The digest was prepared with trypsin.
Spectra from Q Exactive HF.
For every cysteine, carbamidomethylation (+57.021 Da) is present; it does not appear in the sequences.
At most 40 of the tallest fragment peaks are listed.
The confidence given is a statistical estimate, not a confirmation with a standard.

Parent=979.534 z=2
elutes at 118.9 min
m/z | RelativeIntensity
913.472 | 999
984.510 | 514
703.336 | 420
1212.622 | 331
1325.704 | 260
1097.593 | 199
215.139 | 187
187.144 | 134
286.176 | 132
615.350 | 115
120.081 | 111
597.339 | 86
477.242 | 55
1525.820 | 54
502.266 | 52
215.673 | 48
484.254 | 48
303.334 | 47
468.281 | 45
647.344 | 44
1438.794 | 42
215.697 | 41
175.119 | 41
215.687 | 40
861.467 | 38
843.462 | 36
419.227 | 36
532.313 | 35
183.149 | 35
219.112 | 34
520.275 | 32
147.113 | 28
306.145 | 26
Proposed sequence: TIAFSLLDLAPIPEGSSAR
Estimated confidence: 0.99
Monoisotopic mass: 1957.0520 Da; Share of listed intensity explained: 89%; Cleavages seen: 12 of 18; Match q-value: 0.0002; Measured neutral mass: 1957.053 Da; Order not fixed by the main ion series: T1-I2, P11-I12, P13-E14, G15-A18
Assigned peaks: 913.47 = y9, 984.51 = y10, 703.34 = y7, 1212.62 = y12, 1325.70 = y13, 1097.59 = y11, 215.14 = b2, 187.14 = a2, 286.18 = b3, 615.35 = b6-H2O, 120.08 = Imm-F, 477.24 = y5, 1525.82 = y15, 502.27 = b5-H2O, 1438.79 = y14, 175.12 = y1, 861.47 = b8, 843.46 = b8-H2O, 419.23 = internal IAFS, 219.11 = internal AF, 520.28 = b5, 306.15 = internal AFS